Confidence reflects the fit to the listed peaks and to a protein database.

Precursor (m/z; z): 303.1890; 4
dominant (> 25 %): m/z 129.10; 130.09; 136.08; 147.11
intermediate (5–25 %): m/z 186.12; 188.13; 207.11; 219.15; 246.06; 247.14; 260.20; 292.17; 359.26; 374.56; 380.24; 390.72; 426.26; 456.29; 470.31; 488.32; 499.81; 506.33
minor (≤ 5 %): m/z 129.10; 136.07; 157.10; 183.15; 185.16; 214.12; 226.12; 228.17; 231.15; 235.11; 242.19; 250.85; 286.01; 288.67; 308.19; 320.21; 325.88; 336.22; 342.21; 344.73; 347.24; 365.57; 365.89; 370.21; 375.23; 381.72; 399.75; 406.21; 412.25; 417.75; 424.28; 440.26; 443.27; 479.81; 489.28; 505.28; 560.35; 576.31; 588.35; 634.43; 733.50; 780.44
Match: AYKNVKFVLK
Estimated confidence: almost certain, 99%
Other candidates: -
Modified residues: none | Formula: C59H96N14O13 | Calculated monoisotopic mass: 1208.7281 Da | Bond coverage: 9 of 9 | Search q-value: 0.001 | Protein match: Translocon-associated protein subunit gamma (SSR3, Q9UNL2) | Species: Homo sapiens
Ions assigned: 129.10 is y_1-18, 130.09 is y_1-17, 136.08 is Y immonium, 147.11 is y_1, 186.12 is int NV-28, 207.11 is a_2, 214.12 is int NV, 219.15 is int FV-28, 228.17 is int VK, 235.11 is b_2, 242.19 is y_2-18, 247.14 is int FV, 260.20 is y_2, 292.17 is int YK, 325.88 is y_8^3+, 342.21 is int KNV, 359.26 is y_3, 380.24 is y_9^3+, 406.21 is int YKN, 424.28 is y_7^2+, 470.31 is int KNVK, 479.81 is y_8-17^2+, 488.32 is y_8^2+, 489.28 is int NVKF, 505.28 is int YKNV, 506.33 is y_4, 576.31 is b_5, 634.43 is y_5, 733.50 is y_6

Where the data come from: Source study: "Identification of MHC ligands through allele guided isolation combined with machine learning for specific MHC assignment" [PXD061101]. The sample was taken from Homo sapiens. The sample: strain: LP-1; material: cell line MHC class I immunopeptides; extract: 20% acetonitrile C18 elution. There was no protease digestion in this experiment. The instrument in this experiment was Q Exactive; ions were fragmented by HCD.